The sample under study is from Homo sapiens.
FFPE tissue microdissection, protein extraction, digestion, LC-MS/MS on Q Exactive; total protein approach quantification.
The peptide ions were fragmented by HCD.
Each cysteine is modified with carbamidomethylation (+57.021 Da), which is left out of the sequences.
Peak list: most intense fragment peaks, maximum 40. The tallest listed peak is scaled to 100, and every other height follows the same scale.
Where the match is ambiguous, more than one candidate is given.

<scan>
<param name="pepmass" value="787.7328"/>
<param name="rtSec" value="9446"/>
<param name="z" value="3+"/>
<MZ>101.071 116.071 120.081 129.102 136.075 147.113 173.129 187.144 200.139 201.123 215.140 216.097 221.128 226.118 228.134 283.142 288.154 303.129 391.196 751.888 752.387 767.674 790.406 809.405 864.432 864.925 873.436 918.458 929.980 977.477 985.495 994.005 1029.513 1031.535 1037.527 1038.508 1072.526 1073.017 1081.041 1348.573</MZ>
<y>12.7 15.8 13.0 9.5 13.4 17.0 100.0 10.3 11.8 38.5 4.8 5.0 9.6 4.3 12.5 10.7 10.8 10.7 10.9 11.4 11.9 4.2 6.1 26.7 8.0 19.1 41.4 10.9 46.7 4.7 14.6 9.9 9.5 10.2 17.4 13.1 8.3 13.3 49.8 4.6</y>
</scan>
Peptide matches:
- SLSSQLQDTQELLQEETRQK, 99%
Mods: none
Precursor mass error: -2.3 ppm
Bonds covered: 11 of 19
From protein: Myosin-11 (MYH11, P35749)
Position in protein: 1312-1331
Organism: Homo sapiens
Precursor neutral mass: 2360.177 Da
Residues the ladder does not order: S1-L2, T9-L12, E15-Q19
Peak assignments:
m/z 147.113: y1
m/z 790.406: y6
m/z 918.458: y7
m/z 1031.535: y8
m/z 751.888: y12++
m/z 809.405: y13++
m/z 873.436: y14++
m/z 929.980: y15++
m/z 994.005: y16++
m/z 1037.527: y17++
m/z 1081.041: y18++
m/z 201.123: b2
m/z 288.154: b3
m/z 129.102: y1-H2O
m/z 864.432: y14-H2O++
m/z 864.925: y14-NH3++
m/z 985.495: y16-NH3++
m/z 1072.526: y18-NH3++
m/z 173.129: a2
m/z 216.097: internal-SQ
m/z 303.129: internal-SSQ
m/z 101.071: immonium Q
m/z 752.387: y12++ 13C